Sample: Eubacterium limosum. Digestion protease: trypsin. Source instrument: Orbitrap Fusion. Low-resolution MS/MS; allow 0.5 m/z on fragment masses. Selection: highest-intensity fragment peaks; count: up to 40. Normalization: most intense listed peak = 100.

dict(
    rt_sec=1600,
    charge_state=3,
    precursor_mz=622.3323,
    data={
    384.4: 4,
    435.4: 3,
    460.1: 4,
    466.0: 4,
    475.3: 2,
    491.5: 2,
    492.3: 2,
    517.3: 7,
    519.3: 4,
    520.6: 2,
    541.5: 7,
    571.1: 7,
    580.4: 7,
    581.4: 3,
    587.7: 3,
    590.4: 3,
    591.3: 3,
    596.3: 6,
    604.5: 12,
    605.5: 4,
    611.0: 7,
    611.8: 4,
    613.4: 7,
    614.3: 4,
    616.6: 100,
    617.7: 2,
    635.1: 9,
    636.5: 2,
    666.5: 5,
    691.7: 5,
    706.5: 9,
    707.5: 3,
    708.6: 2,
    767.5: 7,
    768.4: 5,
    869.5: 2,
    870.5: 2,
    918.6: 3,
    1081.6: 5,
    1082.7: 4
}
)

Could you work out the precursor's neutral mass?
Subtract 1.00728 from the m/z and multiply the result by 3: 1863.975 Da.

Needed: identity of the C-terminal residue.
K, lysine.

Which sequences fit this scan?
QPGSNIKPLYYSGAIEK
How sure: 0.99
Other contenders: none

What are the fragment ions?
517.3: y5; 604.5: y6; 767.5: y7; 466.0: y8++; 571.1: y10++; 635.1: y11++; 691.7: y12++; 616.6: precursor-H2O+++; 605.5: y6 iso1

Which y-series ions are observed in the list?
y5, y6, y7, y8, y10, y11 and y12.

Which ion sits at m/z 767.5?
m/z 767.5 is assigned as y7, that is, the last 7 residues (YSGAIEK), charge 1+.